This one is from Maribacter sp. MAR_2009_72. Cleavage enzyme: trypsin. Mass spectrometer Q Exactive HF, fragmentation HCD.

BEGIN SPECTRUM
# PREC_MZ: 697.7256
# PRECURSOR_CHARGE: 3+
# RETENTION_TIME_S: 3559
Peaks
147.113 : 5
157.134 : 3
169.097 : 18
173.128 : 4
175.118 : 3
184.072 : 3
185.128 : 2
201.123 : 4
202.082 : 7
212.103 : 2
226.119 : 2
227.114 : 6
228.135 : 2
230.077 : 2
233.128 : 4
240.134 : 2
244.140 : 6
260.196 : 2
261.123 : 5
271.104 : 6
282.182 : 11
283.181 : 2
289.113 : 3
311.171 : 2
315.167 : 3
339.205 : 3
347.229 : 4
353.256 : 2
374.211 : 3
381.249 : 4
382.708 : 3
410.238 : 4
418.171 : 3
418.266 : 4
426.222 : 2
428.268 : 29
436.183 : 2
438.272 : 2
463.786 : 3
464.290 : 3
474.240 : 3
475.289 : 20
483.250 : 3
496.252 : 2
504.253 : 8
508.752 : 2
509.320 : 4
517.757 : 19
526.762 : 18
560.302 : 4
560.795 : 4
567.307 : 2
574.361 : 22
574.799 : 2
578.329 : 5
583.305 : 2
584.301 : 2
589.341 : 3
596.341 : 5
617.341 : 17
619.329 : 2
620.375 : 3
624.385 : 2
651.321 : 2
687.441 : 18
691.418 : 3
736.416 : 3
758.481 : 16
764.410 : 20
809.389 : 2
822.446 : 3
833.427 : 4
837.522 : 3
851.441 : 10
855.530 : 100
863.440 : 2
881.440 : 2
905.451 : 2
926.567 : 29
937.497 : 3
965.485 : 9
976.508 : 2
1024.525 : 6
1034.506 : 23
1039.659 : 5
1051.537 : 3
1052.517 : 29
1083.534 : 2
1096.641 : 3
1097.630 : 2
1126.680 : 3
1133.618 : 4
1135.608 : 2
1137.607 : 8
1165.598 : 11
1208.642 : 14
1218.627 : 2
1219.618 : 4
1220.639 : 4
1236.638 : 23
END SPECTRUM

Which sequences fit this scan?
1. SRPYLFSNSLAPAIVGASIK	0.99

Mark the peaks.
147.113 → y1
260.196 → y2
347.229 → y3
418.266 → y4
475.289 → y5
574.361 → y6
687.441 → y7
758.481 → y8
855.530 → y9
428.268 → y9^2
926.567 → y10
463.786 → y10^2
1039.659 → y11
1126.680 → y12
244.140 → b2
504.253 → b4
617.341 → b5
764.410 → b6
382.708 → b6^2
851.441 → b7
426.222 → b7^2
965.485 → b8
483.250 → b8^2
1052.517 → b9
526.762 → b9^2
1165.598 → b10
583.305 → b10^2
1236.638 → b11
201.123 → y4-17^2
837.522 → y9-18
227.114 → b2-17
833.427 → b7-18
474.240 → b8-18^2
1034.506 → b9-18
517.757 → b9-18^2
1218.627 → b11-18
1219.618 → b11-17
736.416 → a6
1024.525 → a9
1137.607 → a10
1208.642 → a11
157.134 → internal LA-28
169.097 → internal AP
184.072 → internal SN-18
185.128 → internal LA
202.082 → internal SN
228.135 → internal VGA
233.128 → internal PY-28
240.134 → internal APA
261.123 → internal PY
271.104 → internal SNS-18
282.182 → internal LAP
289.113 → internal SNS
315.167 → internal NSL
374.211 → internal PYL
381.249 → internal PAIV
436.183 → internal FSNS
438.272 → internal PAIVG
464.290 → y10^2 M+1

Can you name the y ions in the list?
y1, y2, y3, y4, y5, y6, y7, y8, y9, y10, y11 and y12.